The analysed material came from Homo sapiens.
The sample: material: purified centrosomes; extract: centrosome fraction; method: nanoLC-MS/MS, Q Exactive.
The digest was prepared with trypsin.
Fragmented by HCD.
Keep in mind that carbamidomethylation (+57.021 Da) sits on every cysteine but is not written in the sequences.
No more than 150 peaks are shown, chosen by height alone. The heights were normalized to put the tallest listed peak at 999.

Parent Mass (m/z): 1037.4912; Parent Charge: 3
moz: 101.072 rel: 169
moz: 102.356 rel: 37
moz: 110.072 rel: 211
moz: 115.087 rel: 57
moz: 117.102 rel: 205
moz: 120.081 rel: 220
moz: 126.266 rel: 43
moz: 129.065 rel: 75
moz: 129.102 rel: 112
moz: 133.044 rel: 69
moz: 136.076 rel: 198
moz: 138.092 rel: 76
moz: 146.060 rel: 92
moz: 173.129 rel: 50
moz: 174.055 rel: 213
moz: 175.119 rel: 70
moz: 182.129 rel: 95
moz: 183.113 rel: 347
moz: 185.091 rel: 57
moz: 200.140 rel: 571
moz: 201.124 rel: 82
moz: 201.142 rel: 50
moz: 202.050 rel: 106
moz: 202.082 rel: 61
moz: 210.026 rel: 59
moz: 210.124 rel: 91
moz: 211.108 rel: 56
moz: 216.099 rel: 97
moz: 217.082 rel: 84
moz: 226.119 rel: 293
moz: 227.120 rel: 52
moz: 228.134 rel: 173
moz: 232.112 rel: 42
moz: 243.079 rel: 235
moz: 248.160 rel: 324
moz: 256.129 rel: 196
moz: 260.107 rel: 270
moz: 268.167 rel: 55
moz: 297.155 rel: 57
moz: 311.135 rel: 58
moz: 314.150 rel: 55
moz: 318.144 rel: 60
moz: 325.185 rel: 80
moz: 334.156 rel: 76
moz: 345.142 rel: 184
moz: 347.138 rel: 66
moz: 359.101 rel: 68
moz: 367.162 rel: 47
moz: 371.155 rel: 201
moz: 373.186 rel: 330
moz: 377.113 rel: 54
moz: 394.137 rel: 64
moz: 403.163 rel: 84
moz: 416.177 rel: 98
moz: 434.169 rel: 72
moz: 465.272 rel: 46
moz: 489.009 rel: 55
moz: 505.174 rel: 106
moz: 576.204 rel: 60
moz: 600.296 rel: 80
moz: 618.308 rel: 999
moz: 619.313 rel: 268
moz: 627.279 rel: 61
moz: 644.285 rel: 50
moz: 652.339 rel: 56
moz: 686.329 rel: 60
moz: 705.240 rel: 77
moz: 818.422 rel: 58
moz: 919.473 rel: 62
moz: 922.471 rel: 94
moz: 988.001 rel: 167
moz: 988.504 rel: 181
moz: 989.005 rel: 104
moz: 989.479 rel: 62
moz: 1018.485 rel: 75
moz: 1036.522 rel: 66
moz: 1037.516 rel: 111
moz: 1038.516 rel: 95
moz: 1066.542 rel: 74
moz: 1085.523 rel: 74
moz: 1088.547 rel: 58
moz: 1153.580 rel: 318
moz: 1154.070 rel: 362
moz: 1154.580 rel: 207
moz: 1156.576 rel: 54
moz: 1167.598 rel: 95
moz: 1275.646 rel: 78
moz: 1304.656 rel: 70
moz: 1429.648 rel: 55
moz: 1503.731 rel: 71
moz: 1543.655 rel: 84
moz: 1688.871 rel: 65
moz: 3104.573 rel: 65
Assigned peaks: 248.16 = y2, 618.31 = y6, 818.42 = y8, 919.47 = y9, 1066.54 = y10, 1167.60 = y11, 1304.66 = y12, 1503.73 = y14, 988.00 = y18^2, 1153.58 = y21^2, 260.11 = b2, 347.14 = b3, 129.10 = y1-18, 600.30 = y6-18, 232.11 = a2, 256.13 = PSA internal, 345.14 = SEQ internal, 359.10 = CSE-18 internal, 371.16 = PSAD internal, 373.19 = PFQ internal, 377.11 = CSE internal, 416.18 = SEQA internal, 505.17 = CSEQ internal, 101.07 = immonium Q, 110.07 = immonium H, 120.08 = immonium F, 133.04 = immonium C(cam), 619.31 = y6 isotope, 988.50 = y18^2 isotope, 989.01 = y18^2 2nd isotope
Likeliest peptide: VCSEQAEPSFPFQVAQHTFTSLPSADTK picked at isotope +1
Chance of being right: 0.90
Modified residues: only the fixed ones | Formula: C137H205N35O46S | Theoretical neutral mass: 3108.4499 Da | Explained intensity: 45% | Taxon: Homo sapiens | Neutral mass: 3109.452 Da (M+1 peak)